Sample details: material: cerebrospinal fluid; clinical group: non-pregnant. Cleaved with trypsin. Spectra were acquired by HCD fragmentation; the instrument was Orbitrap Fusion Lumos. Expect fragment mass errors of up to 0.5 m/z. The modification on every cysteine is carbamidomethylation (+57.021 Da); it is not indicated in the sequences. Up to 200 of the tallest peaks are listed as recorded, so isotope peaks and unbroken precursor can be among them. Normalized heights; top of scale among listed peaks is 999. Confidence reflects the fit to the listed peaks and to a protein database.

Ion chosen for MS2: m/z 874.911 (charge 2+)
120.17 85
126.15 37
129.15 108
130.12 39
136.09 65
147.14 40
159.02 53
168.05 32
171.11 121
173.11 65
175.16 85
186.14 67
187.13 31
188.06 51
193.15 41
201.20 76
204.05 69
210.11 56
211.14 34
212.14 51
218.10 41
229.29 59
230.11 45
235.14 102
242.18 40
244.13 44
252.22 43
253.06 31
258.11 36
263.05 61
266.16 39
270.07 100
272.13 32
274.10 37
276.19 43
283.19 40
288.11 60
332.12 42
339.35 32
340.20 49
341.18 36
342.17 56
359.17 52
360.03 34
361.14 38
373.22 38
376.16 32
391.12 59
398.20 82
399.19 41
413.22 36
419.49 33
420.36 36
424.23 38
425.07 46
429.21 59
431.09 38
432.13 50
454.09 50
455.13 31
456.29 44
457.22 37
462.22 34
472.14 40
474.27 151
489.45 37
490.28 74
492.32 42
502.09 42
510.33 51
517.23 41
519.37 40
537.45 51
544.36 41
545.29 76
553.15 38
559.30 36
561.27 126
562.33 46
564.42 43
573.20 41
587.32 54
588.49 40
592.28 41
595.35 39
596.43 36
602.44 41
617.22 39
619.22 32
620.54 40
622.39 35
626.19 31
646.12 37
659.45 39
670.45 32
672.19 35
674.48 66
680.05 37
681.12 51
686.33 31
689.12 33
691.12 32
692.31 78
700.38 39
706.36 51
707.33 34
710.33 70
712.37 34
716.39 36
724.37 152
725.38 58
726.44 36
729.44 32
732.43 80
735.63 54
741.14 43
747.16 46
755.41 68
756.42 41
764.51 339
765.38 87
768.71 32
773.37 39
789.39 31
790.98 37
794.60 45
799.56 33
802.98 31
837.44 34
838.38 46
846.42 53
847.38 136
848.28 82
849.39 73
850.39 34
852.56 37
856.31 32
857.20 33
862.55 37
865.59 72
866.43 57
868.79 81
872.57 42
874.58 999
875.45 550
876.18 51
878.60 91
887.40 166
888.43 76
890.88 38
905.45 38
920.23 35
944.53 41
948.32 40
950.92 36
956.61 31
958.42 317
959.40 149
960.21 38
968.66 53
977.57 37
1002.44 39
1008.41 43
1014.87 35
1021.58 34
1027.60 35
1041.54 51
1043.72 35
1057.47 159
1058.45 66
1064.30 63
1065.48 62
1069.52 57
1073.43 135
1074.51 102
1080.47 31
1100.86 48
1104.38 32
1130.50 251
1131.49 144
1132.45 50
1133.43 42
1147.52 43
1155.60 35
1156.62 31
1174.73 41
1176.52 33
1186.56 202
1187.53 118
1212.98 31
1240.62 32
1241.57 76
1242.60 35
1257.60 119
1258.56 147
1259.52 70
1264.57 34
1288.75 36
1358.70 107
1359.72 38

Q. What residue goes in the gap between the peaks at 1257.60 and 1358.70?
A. The gap equals 101.10 and corresponds to threonine (T), which has a residue mass of 101.05.

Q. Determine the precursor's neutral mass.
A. 1747.807 Da, obtained as 2 × (m/z − 1.00728).

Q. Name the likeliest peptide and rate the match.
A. DFQTAEVAYYSPTTR - 99%

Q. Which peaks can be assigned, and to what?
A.
136.09: imm(Y)
175.16: y1
235.14: a2
263.05: b2
276.19: y2
391.12: b3
474.27: y4
561.27: y5
562.33: y5+i
692.31: b6
706.36: y6-H2O
724.37: y6
725.38: y6+i
773.37: b7-H2O
887.40: y7
888.43: y7+i
958.42: y8
959.40: y8+i
1008.41: b9-NH3
1057.47: y9
1058.45: y9+i
1186.56: y10
1187.53: y10+i
1257.60: y11
1258.56: b11-NH3
1259.52: b11-NH3+i
1358.70: y12
1359.72: y12+i

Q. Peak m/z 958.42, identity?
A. The signal at m/z 958.42 corresponds to y8, namely the last 8 residues (AYYSPTTR), charge 1+.

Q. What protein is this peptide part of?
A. UPF0606 protein KIAA1549L (KIAA1549L, Q6ZVL6), residues 515 to 529.

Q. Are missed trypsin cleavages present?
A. No.

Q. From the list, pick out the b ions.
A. b2, b3 and b6.